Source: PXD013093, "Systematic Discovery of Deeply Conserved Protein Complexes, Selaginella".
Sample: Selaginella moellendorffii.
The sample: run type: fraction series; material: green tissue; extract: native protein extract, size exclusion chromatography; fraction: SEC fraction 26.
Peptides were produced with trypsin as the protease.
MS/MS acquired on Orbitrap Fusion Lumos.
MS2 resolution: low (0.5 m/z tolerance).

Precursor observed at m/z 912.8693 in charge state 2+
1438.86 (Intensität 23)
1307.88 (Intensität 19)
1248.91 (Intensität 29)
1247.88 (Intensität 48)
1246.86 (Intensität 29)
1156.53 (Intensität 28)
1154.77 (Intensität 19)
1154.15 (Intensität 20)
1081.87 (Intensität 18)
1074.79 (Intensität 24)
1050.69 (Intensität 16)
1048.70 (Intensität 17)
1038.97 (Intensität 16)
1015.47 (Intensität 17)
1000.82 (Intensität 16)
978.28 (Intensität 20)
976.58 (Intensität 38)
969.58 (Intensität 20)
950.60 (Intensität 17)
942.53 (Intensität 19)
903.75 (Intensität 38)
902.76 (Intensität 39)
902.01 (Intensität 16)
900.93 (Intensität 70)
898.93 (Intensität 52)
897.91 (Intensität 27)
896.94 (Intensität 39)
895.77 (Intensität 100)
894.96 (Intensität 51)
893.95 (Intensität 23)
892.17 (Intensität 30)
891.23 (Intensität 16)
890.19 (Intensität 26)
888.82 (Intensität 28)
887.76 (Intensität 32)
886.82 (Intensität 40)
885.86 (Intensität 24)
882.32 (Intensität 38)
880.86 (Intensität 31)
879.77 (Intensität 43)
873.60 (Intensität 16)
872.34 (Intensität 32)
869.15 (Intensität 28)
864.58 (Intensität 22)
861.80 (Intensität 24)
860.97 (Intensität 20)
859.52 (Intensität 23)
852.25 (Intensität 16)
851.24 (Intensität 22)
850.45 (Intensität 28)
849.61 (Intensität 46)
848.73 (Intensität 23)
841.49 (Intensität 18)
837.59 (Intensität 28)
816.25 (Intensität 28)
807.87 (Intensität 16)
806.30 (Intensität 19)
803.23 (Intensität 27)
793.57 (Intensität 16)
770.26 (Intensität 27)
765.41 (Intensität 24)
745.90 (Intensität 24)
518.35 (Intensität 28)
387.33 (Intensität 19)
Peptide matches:
1) NEEEEDETPSFMPDR, probable, 90%
Mods: none
Formula: C74H109N19O33S
Mass error: +4.6 ppm
Bonds covered: 4 of 14
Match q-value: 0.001
Protein: C-CAP/cofactor C-like domain-containing protein (SELMODRAFT_122796, D8SQV6)
Position in protein: 141-155
Observed mass: 1823.724 Da
Annotation:
1438.86 (Intensität 23) <b12>
1307.88 (Intensität 19) <none>
1248.91 (Intensität 29) <none>
1247.88 (Intensität 48) <none>
1246.86 (Intensität 29) <none>
1156.53 (Intensität 28) <none>
1154.77 (Intensität 19) <none>
1154.15 (Intensität 20) <none>
1081.87 (Intensität 18) <none>
1074.79 (Intensität 24) <none>
1050.69 (Intensität 16) <none>
1048.70 (Intensität 17) <none>
1038.97 (Intensität 16) <none>
1015.47 (Intensität 17) <none>
1000.82 (Intensität 16) <none>
978.28 (Intensität 20) <none>
976.58 (Intensität 38) <b8>
969.58 (Intensität 20) <none>
950.60 (Intensität 17) <y8>
942.53 (Intensität 19) <none>
903.75 (Intensität 38) <none>
902.76 (Intensität 39) <none>
902.01 (Intensität 16) <none>
900.93 (Intensität 70) <none>
898.93 (Intensität 52) <none>
897.91 (Intensität 27) <none>
896.94 (Intensität 39) <none>
895.77 (Intensität 100) <none>
894.96 (Intensität 51) <none>
893.95 (Intensität 23) <none>
892.17 (Intensität 30) <none>
891.23 (Intensität 16) <none>
890.19 (Intensität 26) <none>
888.82 (Intensität 28) <none>
887.76 (Intensität 32) <none>
886.82 (Intensität 40) <none>
885.86 (Intensität 24) <none>
882.32 (Intensität 38) <none>
880.86 (Intensität 31) <none>
879.77 (Intensität 43) <none>
873.60 (Intensität 16) <none>
872.34 (Intensität 32) <none>
869.15 (Intensität 28) <none>
864.58 (Intensität 22) <none>
861.80 (Intensität 24) <none>
860.97 (Intensität 20) <none>
859.52 (Intensität 23) <none>
852.25 (Intensität 16) <none>
851.24 (Intensität 22) <none>
850.45 (Intensität 28) <y7 iso1>
849.61 (Intensität 46) <y7>
848.73 (Intensität 23) <none>
841.49 (Intensität 18) <none>
837.59 (Intensität 28) <none>
816.25 (Intensität 28) <none>
807.87 (Intensität 16) <none>
806.30 (Intensität 19) <none>
803.23 (Intensität 27) <none>
793.57 (Intensität 16) <none>
770.26 (Intensität 27) <none>
765.41 (Intensität 24) <none>
745.90 (Intensität 24) <none>
518.35 (Intensität 28) <y4>
387.33 (Intensität 19) <y3>